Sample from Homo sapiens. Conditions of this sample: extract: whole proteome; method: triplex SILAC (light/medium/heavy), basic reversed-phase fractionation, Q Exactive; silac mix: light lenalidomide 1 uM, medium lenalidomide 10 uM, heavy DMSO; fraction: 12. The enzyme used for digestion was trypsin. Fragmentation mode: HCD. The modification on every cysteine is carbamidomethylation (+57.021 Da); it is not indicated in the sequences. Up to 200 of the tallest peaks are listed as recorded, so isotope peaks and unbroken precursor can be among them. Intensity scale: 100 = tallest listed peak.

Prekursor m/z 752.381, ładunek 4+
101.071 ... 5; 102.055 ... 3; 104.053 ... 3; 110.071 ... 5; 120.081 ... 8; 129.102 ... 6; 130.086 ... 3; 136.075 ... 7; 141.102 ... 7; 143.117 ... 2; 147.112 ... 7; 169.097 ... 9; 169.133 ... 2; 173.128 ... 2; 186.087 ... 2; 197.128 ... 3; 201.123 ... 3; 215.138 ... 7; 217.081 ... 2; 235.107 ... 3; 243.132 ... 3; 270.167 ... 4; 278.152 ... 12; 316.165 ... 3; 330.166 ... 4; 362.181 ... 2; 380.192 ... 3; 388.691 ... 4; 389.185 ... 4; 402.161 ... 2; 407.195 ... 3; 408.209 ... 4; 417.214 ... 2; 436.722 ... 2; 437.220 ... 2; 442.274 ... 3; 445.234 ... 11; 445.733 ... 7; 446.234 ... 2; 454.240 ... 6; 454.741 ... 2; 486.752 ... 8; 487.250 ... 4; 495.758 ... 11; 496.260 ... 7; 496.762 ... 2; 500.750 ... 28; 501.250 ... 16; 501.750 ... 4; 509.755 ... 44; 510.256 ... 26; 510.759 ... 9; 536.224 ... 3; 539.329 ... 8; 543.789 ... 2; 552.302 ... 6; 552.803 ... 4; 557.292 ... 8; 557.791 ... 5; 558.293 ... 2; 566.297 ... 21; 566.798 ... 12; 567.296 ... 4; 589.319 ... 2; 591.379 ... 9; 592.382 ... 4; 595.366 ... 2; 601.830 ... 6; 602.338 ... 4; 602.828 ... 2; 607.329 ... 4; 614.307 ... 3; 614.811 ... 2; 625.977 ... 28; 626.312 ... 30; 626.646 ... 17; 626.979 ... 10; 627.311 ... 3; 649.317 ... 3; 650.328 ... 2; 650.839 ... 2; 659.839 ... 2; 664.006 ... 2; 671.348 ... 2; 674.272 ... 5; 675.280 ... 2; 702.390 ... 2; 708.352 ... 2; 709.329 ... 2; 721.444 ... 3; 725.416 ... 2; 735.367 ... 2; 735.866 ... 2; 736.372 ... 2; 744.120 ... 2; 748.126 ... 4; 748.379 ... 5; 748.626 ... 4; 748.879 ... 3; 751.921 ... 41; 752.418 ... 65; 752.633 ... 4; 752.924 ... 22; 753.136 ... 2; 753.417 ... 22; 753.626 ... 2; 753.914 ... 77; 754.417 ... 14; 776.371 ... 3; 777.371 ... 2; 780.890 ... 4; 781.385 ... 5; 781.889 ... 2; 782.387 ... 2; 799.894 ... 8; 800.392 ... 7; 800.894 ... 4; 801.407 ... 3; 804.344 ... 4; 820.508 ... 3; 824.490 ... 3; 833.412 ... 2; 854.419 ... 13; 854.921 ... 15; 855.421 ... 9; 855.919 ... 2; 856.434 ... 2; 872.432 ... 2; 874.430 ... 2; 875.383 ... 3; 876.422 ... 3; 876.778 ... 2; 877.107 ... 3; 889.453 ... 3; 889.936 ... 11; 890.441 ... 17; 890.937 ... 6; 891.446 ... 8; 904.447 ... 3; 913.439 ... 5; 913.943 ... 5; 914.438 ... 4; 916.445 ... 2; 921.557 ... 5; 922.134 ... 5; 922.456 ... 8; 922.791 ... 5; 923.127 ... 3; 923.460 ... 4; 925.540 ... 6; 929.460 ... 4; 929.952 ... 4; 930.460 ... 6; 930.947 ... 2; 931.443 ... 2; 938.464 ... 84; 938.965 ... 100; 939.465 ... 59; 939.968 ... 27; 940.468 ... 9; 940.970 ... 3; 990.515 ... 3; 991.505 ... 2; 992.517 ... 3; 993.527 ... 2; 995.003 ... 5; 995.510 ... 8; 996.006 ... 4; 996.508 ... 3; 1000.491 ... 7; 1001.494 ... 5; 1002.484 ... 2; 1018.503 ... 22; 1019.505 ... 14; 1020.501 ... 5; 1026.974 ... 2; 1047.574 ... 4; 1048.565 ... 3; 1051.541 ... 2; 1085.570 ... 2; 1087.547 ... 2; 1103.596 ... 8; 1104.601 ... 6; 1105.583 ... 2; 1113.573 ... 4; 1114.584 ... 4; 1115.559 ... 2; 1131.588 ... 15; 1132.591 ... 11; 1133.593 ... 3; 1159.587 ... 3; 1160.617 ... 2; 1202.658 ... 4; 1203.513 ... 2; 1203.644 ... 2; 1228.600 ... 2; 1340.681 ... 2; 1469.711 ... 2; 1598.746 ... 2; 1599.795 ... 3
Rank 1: ELHRAPEGQLPAFNEDGLRQVLEEMK
Certainty: 99%
Mods: none
Intensity explained: 60%
Bond coverage: 15 of 25
Protein's organism: Homo sapiens
Stretches of unproven order: E1-L2, R4-A5, P6-E7, F13-N14, E15-D16, G17-V21, L22-E23
Labelled peaks: 101.071 imm. Q; 102.055 a1; 104.053 imm. M; 110.071 imm. H; 120.081 imm. F; 129.102 y1-H2O; 130.086 y1-NH3; 141.102 internal AP-CO; 147.112 y1; 169.097 internal AP; 186.087 internal GQ; 215.138 a2; 243.132 b2; 278.152 y2; 316.165 internal PAF; 362.181 b3-H2O; 380.192 b3; 389.185 y3-H2O; 407.195 y3; 408.209 b7-H2O^2; 417.214 b7^2; 436.722 b8-H2O^2; 437.220 b8-H2O^2 isotope; 454.240 internal RAPE; 500.750 b9-H2O^2; 501.250 b9-H2O^2 isotope; 501.750 b9-H2O^2 2nd isotope; 509.755 b9^2; 510.256 b9^2 isotope; 510.759 b9^2 2nd isotope; 557.292 b10-H2O^2; 557.791 b10-H2O^2 isotope; 558.293 b10-H2O^2 2nd isotope; 566.297 b10^2; 566.798 b10^2 isotope; 567.296 b10^2 2nd isotope; 589.319 b5-H2O; 601.830 y10^2; 607.329 b5; 625.977 y16^3; 626.312 y16^3 isotope; 626.646 y16^3 2nd isotope; 626.979 y16^3 3rd isotope; 649.317 y5; 674.272 internal PAFNED; 675.280 internal PAFNED isotope; 748.126 precursor-NH3^4; 748.379 precursor-NH3^4 isotope; 748.626 precursor-NH3^4 2nd isotope; 748.879 precursor-NH3^4 3rd isotope; 780.890 b14^2; 781.385 b14^2 isotope; 781.889 b14^2 2nd isotope; 782.387 b14^2 3rd isotope; 854.419 y14^2; 854.921 y14^2 isotope; 855.421 y14^2 2nd isotope; 855.919 y14^2 3rd isotope; 872.432 b8-H2O; 889.936 y15^2; 890.441 b8; 891.446 b8 isotope; 922.134 y24^3; 929.460 y16-H2O^2; 938.464 y16^2; 938.965 y16^2 isotope; 939.465 y16^2 2nd isotope; 939.968 y16^2 3rd isotope; 995.003 y17^2; 995.510 y17^2 isotope; 996.006 y17^2 2nd isotope; 996.508 y17^2 3rd isotope; 1000.491 b9-H2O; 1001.494 b9-H2O isotope; 1018.503 b9; 1019.505 b9 isotope; 1020.501 b9 2nd isotope; 1087.547 y19^2; 1103.596 a10; 1104.601 a10 isotope; 1113.573 b10-H2O; 1114.584 b10-H2O isotope; 1131.588 b10; 1132.591 b10 isotope; 1133.593 b10 2nd isotope; 1202.658 y10